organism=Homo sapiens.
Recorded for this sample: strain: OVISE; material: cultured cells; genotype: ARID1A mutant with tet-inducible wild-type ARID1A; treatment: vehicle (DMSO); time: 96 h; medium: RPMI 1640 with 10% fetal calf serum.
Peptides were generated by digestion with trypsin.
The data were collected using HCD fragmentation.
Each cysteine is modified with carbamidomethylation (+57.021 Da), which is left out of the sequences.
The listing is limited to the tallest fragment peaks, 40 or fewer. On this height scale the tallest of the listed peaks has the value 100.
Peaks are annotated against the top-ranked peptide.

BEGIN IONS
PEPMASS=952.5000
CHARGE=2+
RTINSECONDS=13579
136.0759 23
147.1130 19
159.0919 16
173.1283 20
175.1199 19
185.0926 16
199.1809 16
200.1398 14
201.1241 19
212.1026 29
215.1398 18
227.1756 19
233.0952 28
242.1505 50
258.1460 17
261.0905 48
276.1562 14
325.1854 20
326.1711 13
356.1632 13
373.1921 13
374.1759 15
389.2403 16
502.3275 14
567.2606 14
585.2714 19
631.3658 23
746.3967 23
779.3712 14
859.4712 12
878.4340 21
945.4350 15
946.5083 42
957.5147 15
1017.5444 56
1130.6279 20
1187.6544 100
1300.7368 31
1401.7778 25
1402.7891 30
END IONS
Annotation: 147.1130 (y(1) +K); 276.1562 (y(2) +E); 389.2403 (y(3) +I); 502.3275 (y(4) +L); 631.3658 (y(5) +E); 746.3967 (y(6) +D); 859.4712 (y(7) +I); 946.5083 (y(8) +S); 1017.5444 (y(9) +A); 1130.6279 (y(10) +L); 1187.6544 (y(11) +G); 1300.7368 (y(12) +L); 1401.7778 (y(13) +T); 261.0905 (b(2) +EM); 374.1759 (b(3) +L); 957.5147 (b(9)); 258.1460 (y(2)-H2O); 356.1632 (b(3)-H2O); 585.2714 (b(5)-H2O); 233.0952 (a(2)); 173.1283 (int(SI-CO)); 199.1809 (int(LI-CO)); 201.1241 (int(SI)); 215.1398 (int(TL)); 227.1756 (int(LI)); 242.1505 (int(LQ)); 373.1921 (int(MLQ)); 1402.7891 (y(13) M+1)
Suggested sequence: EMLQTLGLASIDELIEK isolated at M+1
ID confidence: high, 85%
Next best: EMLQ[+0.9840]TLGLASIDELIEK (very low, 5%)
The 1 Da shift has two readings: isotope or deamidation.
PTMs: none; Theoretical neutral mass: 1902.0020 Da; Intensity explained: 78%; Protein: Glycine dehydrogenase (decarboxylating), mitochondrial (GLDC, P23378); Residues: 77-93; Neutral mass: 1902.985 Da (M+1 peak)